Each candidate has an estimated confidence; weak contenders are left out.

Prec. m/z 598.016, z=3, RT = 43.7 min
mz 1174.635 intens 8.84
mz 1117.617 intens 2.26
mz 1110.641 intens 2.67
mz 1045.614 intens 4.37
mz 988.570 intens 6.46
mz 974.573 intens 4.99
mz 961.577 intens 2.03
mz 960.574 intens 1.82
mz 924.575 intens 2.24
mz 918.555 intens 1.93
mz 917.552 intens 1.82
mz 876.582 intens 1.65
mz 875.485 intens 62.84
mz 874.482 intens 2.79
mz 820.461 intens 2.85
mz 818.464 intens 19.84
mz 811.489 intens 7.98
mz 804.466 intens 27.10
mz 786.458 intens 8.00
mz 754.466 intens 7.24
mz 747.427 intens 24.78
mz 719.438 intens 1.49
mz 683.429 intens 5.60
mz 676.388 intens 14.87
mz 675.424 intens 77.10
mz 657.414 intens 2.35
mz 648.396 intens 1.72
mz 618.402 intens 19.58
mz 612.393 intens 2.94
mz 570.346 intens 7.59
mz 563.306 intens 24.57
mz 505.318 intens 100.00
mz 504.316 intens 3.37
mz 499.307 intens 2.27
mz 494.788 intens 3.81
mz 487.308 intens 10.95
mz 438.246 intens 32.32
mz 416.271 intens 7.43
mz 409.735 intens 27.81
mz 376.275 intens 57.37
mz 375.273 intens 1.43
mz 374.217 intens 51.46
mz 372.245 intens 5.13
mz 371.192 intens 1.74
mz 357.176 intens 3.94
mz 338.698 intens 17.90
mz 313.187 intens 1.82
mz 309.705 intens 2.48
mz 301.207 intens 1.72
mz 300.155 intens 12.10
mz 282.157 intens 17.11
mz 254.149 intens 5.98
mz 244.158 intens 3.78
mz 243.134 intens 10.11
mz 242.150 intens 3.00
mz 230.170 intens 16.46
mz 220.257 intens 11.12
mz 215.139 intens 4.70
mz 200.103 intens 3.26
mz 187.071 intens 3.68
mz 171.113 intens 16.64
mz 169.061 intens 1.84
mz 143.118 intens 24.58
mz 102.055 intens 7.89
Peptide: [TMT6plex]-SVM[Oxidation]LAAGLEGIEK[TMT6plex]
Confidence: confident, 99%
Molecular formula: C73[13C]8H140N16[15N]2O24S; Matched intensity: 77%; Observed mass: 1791.026 Da
Peak labels:
505.318 → y2+
675.424 → y4+
875.485 → b7+
376.275 → y1+
804.466 → y5+
747.427 → b5+
143.118 → internal-GL-CO
563.306 → b3+
818.464 → b6+
618.402 → y3+
171.113 → internal-GL
230.170 → cleaved tag
676.388 → b4+
300.155 → internal-GLE
487.308 → y2-H2O+
243.134 → internal-LE
1174.635 → b10+
786.458 → y5-H2O+
811.489 → b7-CH4SO+
102.055 → imm E
416.271 → b2+
754.466 → b6-CH4SO+
988.570 → b8+
683.429 → b5-CH4SO+
974.573 → y7+
215.139 → internal-LE-CO
1045.614 → y8+
357.176 → internal-GLEG
244.158 → y2-H2O++
187.071 → internal-EG
200.103 → internal-AAG
242.150 → internal-AGL
612.393 → b4-CH4SO+
1110.641 → b10-CH4SO+
309.705 → y3++
657.414 → y4-H2O+
499.307 → b3-CH4SO+
1117.617 → b9+
924.575 → b8-CH4SO+
961.577 → a8+ isotope
918.555 → y6+ isotope
169.061 → internal-EG-H2O
313.187 → internal-LAAG
917.552 → y6+
960.574 → a8+
371.192 → internal-AGLE
648.396 → a4+

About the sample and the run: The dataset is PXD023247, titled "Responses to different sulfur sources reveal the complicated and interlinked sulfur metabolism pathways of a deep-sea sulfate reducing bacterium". The sample analysed here came from Oceanidesulfovibrio marinus. Sample details: run type: fraction series; strain: CS1; material: cells. The peptides come from proteins digested with trypsin. Setup: Q Exactive Plus, HCD.